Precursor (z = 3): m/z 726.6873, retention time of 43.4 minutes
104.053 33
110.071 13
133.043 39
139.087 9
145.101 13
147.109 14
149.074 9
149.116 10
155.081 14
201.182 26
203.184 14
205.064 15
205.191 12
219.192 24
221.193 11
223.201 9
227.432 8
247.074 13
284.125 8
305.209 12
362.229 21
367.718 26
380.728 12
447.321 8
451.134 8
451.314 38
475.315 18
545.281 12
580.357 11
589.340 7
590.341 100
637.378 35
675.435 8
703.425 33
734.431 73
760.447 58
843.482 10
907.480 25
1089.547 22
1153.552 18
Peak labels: 451.314: y1 | 580.357: y2 | 637.378: y3 | 734.431: y4 | 367.718: y4 2+ | 362.229: b1 | 475.315: b2 | 590.341: b3 | 703.425: b4 | 760.447: b5 | 907.480: b6 | 1153.552: b8 | 843.482: b6-CH4SO | 1089.547: b8-CH4SO | 447.321: a2 | 675.435: a4 | 155.081: int PG | 205.064: int GM(+15.99) | 247.074: int MD | 104.053: imm M | 133.043: imm C(cam) | 305.209: cleaved tag
Top candidate: (+304.21)-GLDIGM(+15.99)MDMC(+57.02)PGEK(+304.21)
Probability: 95%
Mods: an iTRAQ 8-plex tag on the N-terminus, oxidation on M6, carbamidomethylation on C10 and an iTRAQ 8-plex tag on K14 | Chemical formula: C76[13C]14H152N22[15N]2O29S4 | Monoisotopic mass: 2177.0450 Da | Share of listed intensity explained: 74% | Bonds covered: 11 of 13 | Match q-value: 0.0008 | Residues whose order the peaks leave open: M7-D8, M9-C10

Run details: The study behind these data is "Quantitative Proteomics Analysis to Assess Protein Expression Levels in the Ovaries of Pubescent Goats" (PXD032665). The sample originates from Capra hircus. The sample: strain: Anhui white goat; material: ovary; itraq mix: prepubertal and pubertal ovaries. Proteins were digested with trypsin. Acquisition instrument: Q Exactive HF.